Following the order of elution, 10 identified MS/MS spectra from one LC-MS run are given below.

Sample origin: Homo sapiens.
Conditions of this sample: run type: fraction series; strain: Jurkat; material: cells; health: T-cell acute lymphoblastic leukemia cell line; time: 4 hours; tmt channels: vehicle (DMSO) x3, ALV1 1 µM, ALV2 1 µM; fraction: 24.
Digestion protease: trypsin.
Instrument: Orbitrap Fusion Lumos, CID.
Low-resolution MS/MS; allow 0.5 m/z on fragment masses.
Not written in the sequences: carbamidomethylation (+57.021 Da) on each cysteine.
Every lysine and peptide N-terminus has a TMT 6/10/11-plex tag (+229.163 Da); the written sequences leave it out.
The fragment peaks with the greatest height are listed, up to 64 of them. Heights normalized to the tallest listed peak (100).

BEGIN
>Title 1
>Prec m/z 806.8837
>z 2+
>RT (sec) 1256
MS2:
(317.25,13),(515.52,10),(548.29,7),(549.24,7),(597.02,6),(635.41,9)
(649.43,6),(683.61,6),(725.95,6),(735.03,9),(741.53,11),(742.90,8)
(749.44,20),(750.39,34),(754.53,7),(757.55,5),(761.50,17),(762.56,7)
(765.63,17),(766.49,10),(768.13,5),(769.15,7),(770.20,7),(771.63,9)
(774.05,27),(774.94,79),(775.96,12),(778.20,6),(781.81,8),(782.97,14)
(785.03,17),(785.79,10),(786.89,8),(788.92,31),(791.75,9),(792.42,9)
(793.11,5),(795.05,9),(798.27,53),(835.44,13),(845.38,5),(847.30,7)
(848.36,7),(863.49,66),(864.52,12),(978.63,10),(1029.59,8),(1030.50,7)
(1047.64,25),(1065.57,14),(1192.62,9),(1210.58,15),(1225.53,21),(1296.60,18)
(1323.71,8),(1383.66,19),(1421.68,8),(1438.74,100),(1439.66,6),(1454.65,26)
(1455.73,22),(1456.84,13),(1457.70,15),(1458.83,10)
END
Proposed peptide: SACSNNPSYIDR (confident)
Mods: only the fixed ones
Share of listed intensity explained: 48%
Bond coverage: 10 of 11
Protein match: Transformation/transcription domain-associated protein (TRRAP, Q9Y4A5)
Order taken from the database: P7-S8
Fragment assignments: 317.25 b1; 548.29 b3; 549.24 y4-NH3; 635.41 b4; 749.44 b5; 750.39 y6; 798.27 precursor-H2O++; 835.44 a6; 845.38 b6-H2O; 863.49 b6; 864.52 y7; 978.63 y8; 1029.59 b8-H2O; 1047.64 b8; 1065.57 y9; 1192.62 b9-H2O; 1210.58 b9; 1225.53 y10; 1296.60 y11; 1323.71 b10; 1421.68 b11-NH3; 1438.74 b11; 1439.66 b11 iso1

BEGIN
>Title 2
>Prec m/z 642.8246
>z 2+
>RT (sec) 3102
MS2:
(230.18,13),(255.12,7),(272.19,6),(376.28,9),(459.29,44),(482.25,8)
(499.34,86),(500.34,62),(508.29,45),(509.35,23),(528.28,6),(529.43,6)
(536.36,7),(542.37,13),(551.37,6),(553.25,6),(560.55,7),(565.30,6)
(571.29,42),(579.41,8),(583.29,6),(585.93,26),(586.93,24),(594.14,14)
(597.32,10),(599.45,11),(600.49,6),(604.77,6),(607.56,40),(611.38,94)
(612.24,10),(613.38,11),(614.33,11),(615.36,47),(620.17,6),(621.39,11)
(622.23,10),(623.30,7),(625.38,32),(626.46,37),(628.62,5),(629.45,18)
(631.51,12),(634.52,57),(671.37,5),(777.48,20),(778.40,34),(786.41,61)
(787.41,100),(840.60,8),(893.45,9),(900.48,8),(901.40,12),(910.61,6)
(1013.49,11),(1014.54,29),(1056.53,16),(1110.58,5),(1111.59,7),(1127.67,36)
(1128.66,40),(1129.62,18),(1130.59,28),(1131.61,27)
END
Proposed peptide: YDYDNLPR (confident)
Mods: only the fixed ones
Share of listed intensity explained: 19%
Bond coverage: 6 of 7
Protein match: Polypeptide N-acetylgalactosaminyltransferase 12 (GALNT12, Q8IXK2)
Order taken from the database: Y1-D2
Fragment assignments: 255.12 y2-NH3; 272.19 y2; 482.25 y4-NH3; 499.34 y4; 508.29 b2; 597.32 y5-NH3; 671.37 b3; 777.48 y6; 786.41 b4; 900.48 b5; 1013.49 b6; 1110.58 b7

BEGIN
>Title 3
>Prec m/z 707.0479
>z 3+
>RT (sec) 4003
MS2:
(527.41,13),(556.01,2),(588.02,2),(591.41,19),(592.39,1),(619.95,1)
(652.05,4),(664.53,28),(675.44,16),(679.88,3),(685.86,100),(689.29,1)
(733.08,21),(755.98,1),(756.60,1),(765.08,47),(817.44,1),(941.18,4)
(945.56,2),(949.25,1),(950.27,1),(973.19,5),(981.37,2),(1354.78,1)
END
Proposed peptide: M[+15.9949]VDPEKPQLGM[+15.9949]IDR (probable)
Mods: oxidation on M1 and oxidation on M11
Share of listed intensity explained: 29%
Bond coverage: 4 of 13
Protein match: Poly [ADP-ribose] polymerase 1 (PARP1, P09874)
Order taken from the database: M1-D3, P4-E5, P7-D13
Fragment assignments: 588.02 b6++; 591.41 b3; 592.39 b3 iso1; 652.05 y9++; 765.08 y11++; 817.44 b5; 945.56 y8; 973.19 b13++

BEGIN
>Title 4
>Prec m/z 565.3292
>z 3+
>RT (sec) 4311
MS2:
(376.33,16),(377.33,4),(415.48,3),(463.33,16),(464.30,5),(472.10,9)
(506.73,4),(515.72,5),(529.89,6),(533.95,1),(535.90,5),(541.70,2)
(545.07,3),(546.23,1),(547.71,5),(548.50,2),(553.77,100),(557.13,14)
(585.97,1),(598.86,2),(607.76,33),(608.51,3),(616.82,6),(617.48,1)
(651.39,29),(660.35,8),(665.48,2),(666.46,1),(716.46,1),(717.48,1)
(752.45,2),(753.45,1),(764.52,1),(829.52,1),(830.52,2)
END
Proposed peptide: GQSDVLLSTTSK (probable)
Mods: only the fixed ones
Share of listed intensity explained: 33%
Bond coverage: 4 of 11
Protein match: Aftiphilin (AFTPH, Q6ULP2)
Order taken from the database: G1-L6, S8-T10
Fragment assignments: 376.33 y1; 377.33 y1 iso1; 463.33 y2; 464.30 y2 iso1; 472.10 b7++; 557.13 b9-H2O++; 607.76 b10-H2O++; 829.52 b6

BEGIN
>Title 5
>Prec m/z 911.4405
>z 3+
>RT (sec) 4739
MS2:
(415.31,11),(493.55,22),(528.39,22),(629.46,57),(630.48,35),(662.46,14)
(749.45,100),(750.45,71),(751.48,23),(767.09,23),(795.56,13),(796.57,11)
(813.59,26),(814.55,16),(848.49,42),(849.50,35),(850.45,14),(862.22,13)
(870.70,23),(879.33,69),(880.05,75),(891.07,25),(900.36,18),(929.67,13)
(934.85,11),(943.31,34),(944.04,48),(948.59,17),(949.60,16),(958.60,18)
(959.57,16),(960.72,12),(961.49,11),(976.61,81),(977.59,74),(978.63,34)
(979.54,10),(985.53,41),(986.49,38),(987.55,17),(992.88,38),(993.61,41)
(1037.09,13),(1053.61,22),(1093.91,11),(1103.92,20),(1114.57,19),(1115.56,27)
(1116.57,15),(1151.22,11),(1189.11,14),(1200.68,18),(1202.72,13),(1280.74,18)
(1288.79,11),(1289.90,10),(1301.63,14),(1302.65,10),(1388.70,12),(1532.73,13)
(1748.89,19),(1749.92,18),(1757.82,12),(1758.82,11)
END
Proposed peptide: QGITPSYPQGSSWEHVSNNVCR (probable)
Mods: only the fixed ones
Share of listed intensity explained: 39%
Bond coverage: 10 of 21
Protein match: Tectonin beta-propeller repeat-containing protein 1 (TECPR1, Q7Z6L1)
Order taken from the database: Q1-G2, P5-S6, P8-W13, N18-R22
Fragment assignments: 415.31 b2; 493.55 y8++; 528.39 b3; 629.46 b4; 662.46 y5; 749.45 y6; 795.56 b6-H2O; 813.59 b6; 814.55 b6 iso1; 848.49 y7; 879.33 y15++; 943.31 b15++; 948.59 a7; 958.60 b7-H2O; 976.61 b7; 985.53 y8; 992.88 b16++; 1114.57 y9

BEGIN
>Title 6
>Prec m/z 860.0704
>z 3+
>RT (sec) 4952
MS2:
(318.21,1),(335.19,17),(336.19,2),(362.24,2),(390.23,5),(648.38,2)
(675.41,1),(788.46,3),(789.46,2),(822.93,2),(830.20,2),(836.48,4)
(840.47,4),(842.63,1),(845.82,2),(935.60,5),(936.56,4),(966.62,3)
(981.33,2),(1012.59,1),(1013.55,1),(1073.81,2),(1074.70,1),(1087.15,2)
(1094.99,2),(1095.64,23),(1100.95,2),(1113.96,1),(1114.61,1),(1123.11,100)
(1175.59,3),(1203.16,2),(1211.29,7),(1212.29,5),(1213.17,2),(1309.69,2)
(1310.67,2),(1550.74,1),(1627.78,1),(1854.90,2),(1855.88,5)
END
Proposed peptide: CPMGLFPTQQCPQRPTDCR (probable)
Mods: only the fixed ones
Share of listed intensity explained: 17%
Bond coverage: 5 of 18
Protein match: Tumor necrosis factor receptor superfamily member 8 (TNFRSF8, P28908)
Order taken from the database: P2-G4, P7-D17, C18-R19
Fragment assignments: 335.19 y2; 362.24 a1; 390.23 b1; 675.41 b4; 788.46 b5; 789.46 b5 iso1; 935.60 b6; 936.56 b6 iso1; 1094.99 y18++

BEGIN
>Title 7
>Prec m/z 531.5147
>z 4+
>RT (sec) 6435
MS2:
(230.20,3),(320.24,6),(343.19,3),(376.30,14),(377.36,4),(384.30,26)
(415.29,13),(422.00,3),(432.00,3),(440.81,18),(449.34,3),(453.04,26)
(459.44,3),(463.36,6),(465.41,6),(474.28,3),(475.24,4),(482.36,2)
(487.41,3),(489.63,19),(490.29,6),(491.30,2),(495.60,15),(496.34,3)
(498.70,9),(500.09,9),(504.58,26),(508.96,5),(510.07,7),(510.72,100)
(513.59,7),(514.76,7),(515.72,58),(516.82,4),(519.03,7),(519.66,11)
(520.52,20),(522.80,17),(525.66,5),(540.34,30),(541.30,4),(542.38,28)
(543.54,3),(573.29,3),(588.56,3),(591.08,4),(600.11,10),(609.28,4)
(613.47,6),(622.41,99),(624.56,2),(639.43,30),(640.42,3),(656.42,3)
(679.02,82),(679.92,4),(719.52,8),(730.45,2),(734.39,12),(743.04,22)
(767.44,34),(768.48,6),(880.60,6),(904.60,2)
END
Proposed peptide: YFVQLCSALEHM[+15.9949]HSR (confident)
Mods: oxidation on M12
Share of listed intensity explained: 52%
Bond coverage: 7 of 14
Protein match: Serine/threonine-protein kinase Nek7 (NEK7, Q8TDX7)
Order taken from the database: Y1-F2, L9-R15
Fragment assignments: 384.30 b4++; 415.29 y10+++; 440.81 b5++; 453.04 y11+++; 463.36 y7++; 495.60 y12+++; 498.70 y8++; 540.34 b2; 541.30 b2 iso1; 542.38 y9++; 600.11 b8++; 622.41 y10++; 639.43 b3; 640.42 b3 iso1; 679.02 y11++; 743.04 y12++; 767.44 b4; 768.48 b4 iso1; 880.60 b5

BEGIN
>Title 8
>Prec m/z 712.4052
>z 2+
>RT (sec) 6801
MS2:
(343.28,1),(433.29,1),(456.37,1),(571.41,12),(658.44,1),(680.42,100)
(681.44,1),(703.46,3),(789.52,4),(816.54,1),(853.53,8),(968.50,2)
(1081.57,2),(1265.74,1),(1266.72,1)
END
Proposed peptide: LIDSWM[+15.9949]GK (confident)
Mods: oxidation on M6
Share of listed intensity explained: 22%
Bond coverage: 5 of 7
Protein match: ATP-dependent DNA helicase Q1 (RECQL, P46063)
Order taken from the database: W5-M6, G7-K8
Fragment assignments: 343.28 b1; 433.29 y2; 456.37 b2; 571.41 b3; 658.44 b4; 703.46 precursor-H2O++; 853.53 y5; 968.50 y6

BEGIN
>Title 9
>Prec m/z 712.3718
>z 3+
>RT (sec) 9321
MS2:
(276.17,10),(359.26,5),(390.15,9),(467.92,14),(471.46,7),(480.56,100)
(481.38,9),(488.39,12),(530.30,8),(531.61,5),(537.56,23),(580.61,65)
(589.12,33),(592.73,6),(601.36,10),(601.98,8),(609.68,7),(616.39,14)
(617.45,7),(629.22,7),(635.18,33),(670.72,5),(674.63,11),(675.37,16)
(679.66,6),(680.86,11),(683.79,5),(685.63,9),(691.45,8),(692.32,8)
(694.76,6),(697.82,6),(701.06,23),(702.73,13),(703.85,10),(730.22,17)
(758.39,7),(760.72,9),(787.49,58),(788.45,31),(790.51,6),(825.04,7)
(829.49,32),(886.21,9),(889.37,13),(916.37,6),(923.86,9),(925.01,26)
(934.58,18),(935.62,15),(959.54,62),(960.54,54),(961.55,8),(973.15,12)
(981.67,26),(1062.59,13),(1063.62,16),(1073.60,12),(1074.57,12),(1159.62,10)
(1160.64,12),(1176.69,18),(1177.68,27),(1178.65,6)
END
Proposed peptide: IDDTIFQNPM[+15.9949]VQEAIR (confident)
Mods: oxidation on M10
Share of listed intensity explained: 42%
Bond coverage: 7 of 15
Protein match: E3 ubiquitin-protein ligase XIAP (XIAP, P98170)
Order taken from the database: I1-I5, P9-V11, A14-R16
Fragment assignments: 359.26 y3; 467.92 b6++; 480.56 y8++; 488.39 y4; 537.56 y9++; 589.12 b8++; 601.36 y10++; 616.39 y5; 617.45 y5 iso1; 760.72 b11++; 787.49 b5; 788.45 b5 iso1; 934.58 b6; 959.54 y8; 1062.59 b7; 1073.60 y9; 1159.62 b8-NH3; 1176.69 b8

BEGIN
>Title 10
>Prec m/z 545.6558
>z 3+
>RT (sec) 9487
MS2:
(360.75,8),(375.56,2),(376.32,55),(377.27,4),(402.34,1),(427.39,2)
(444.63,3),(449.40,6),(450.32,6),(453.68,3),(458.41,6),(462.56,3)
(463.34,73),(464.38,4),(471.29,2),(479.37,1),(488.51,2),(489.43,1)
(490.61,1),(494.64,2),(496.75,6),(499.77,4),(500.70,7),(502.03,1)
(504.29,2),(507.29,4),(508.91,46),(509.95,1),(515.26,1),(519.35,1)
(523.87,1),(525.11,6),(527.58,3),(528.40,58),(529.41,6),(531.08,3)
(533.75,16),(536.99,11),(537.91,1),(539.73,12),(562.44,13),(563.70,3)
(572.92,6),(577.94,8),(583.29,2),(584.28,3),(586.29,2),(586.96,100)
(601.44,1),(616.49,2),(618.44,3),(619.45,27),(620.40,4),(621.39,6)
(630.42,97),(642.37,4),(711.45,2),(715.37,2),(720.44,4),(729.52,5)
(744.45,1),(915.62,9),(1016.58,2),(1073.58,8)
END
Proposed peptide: ALDLSWTGVSK (confident)
Mods: only the fixed ones
Share of listed intensity explained: 81%
Bond coverage: 7 of 10
Protein match: F-box/LRR-repeat protein 19 (FBXL19, Q6PCT2)
Order taken from the database: A1-L4
Fragment assignments: 360.75 y5++; 376.32 y1; 377.27 y1 iso1; 449.40 b6-H2O++; 458.41 b6++; 463.34 y2; 464.38 y2 iso1; 508.91 b7++; 528.40 b8-H2O++; 539.73 precursor-H2O+++; 562.44 y3; 577.94 b9-H2O++; 586.96 b9++; 619.45 y4; 620.40 y4 iso1; 621.39 b10-H2O++; 630.42 b10++; 642.37 b4; 711.45 b5-H2O; 720.44 y5; 729.52 b5; 915.62 b6; 1016.58 b7; 1073.58 b8